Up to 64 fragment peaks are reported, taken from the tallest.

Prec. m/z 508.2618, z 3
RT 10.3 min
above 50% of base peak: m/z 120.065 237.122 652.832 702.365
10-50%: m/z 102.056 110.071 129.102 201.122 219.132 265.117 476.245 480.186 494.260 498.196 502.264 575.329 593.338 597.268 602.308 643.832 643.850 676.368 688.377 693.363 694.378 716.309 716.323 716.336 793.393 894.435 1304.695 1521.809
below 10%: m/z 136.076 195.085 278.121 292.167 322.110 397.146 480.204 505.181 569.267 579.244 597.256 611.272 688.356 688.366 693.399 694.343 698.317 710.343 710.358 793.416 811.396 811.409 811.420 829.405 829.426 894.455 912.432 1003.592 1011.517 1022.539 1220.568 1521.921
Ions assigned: 102.06 [y1-H2O+], 110.07 [imm(H)], 120.07 [y1+], 136.08 [imm(Y)], 195.09 [internal-HG], 201.12 [y2-H2O+], 219.13 [y2+], 237.12 [a2+], 265.12 [b2+], 292.17 [internal-YK], 397.15 [internal-SDHG], 476.25 [b4-H2O+], 494.26 [b4+], 502.26 [prec-H2O+++], 575.33 [b5-H2O+], 593.34 [b5+], 602.31 [b11++], 611.27 [y6-H2O+], 643.83 [b12-H2O++], 652.83 [b12++], 676.37 [b6-H2O+], 693.36 [b13-H2O++], 694.38 [b6+], 698.32 [y7-H2O+], 702.37 [b13++], 716.32 [y7+], 811.40 [y8-H2O+], 829.41 [y8+], 912.43 [y9-H2O+], 1011.52 [y10-H2O+]
Proposed sequence: TYKTVTISDHGTVT
Est. probability: 0.99
Modifications: none; Share of listed intensity explained: 65%; From protein: Lysosome-associated membrane glycoprotein 2 (LAMP2, P13473); Measured neutral mass: 1521.764 Da; Order not fixed by the main ion series: T1-Y2, K3-T4, S8-G11

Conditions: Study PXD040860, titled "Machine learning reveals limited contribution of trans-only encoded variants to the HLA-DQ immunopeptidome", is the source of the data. organism=Homo sapiens. Recorded for this sample: run type: fraction series; strain: IHW09060; material: HLA-homozygous B lymphoblastoid cells; medium: RPMI with 15% fetal bovine serum and sodium pyruvate; extract: HLA-DQ-bound peptides (SPVL3 antibody affinity eluate); fraction: RP-HPLC fraction 18. The peptides under study were measured in the absence of a protease digestion step. Instrument for these spectra: TripleTOF 5600.